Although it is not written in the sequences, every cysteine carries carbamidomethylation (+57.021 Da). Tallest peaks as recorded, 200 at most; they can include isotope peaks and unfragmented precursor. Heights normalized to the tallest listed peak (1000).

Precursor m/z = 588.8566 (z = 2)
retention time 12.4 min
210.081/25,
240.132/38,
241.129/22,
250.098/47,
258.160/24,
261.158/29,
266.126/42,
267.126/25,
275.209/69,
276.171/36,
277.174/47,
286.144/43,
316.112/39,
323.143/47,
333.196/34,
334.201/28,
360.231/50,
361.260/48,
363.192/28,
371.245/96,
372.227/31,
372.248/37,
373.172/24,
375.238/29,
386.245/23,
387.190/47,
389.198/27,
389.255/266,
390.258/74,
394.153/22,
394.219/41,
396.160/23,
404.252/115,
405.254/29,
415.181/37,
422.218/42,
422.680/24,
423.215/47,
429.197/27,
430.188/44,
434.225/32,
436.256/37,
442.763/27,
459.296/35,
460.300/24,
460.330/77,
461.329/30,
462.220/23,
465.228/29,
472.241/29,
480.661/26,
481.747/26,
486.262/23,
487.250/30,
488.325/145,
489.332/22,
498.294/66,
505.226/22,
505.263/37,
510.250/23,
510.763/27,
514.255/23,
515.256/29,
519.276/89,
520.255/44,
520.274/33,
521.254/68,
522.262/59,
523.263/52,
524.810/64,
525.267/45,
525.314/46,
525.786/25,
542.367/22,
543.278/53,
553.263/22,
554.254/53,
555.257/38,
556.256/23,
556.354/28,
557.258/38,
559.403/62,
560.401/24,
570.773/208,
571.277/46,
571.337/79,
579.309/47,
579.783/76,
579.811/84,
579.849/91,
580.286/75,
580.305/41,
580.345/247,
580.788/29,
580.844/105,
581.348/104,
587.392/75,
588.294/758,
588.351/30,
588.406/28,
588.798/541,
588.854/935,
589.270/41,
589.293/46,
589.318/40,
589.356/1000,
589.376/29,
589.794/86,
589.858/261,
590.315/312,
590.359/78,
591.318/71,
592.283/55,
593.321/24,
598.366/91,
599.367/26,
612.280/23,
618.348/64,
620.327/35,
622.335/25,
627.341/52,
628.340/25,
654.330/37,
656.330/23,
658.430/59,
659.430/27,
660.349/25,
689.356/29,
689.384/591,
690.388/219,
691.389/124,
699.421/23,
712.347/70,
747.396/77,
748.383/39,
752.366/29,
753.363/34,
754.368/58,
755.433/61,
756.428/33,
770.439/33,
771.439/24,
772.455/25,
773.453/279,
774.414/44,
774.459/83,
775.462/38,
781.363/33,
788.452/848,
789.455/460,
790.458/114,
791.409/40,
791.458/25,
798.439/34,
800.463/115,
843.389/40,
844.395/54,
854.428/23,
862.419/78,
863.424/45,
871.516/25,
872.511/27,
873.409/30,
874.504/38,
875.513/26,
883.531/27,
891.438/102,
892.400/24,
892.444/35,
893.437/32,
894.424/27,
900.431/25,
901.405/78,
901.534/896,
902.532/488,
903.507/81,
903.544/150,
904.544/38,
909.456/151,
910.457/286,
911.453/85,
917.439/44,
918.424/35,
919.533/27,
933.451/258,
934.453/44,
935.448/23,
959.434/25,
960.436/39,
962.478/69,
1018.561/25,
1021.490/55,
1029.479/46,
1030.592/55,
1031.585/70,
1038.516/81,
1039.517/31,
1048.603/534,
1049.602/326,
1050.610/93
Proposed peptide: KFIVVADEKK
How sure: 0.98
Runners-up: none found
Modified residues: none; Chemical formula: C55H93N13O15; Calculated monoisotopic mass: 1175.6914 Da; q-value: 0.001; Measured neutral mass: 1175.699 Da
Fragment annotation: y2 (275.209); y3 (404.252); y4 (519.276); y6 (689.384); y7 (788.452); y8 (901.534); y9 (1048.603); y9 2+ (524.810); b2 (276.171); b3 (389.255); b4 (488.325); b6 (658.430); b7 (773.453); b9 (1030.592); y3-H2O (386.245); y7-H2O (770.439); y8-H2O (883.531); y8-NH3 2+ (442.763); y9-NH3 (1031.585); b2-H2O (258.160); b3-H2O (371.245); b3-NH3 (372.227); a3 (361.260); a4 (460.330); parent-H2O 2+ (579.849); parent-NH3 2+ (580.345); parent 2+ (588.854); int FI (261.158); int ADE (316.112); int FIV (360.231); int DEK (373.172); int VADE (415.181); int FIVV (459.296); b3-H2O 13C (372.248); b3 13C (390.258); y3 13C (405.254); a4 13C (461.329); b4 13C (489.332); y9 2+ 13C (525.314); parent-NH3 2+ 13C (580.844); parent-NH3 2+ 13C2 (581.348); b6 13C (659.430); y6 13C (690.388); y6 13C2 (691.389); y7-H2O 13C (771.439); b7 13C (774.459); b7 13C2 (775.462); y7 13C (789.455); y7 13C2 (790.458); y7 13C3 (791.458); y8 13C (902.532); y9 13C (1049.602); y9 13C2 (1050.610)

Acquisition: Sample from Adineta vaga. Conditions of this sample: material: whole animal soluble protein extract. Proteolysis: trypsin. Instrument used: timsTOF Pro.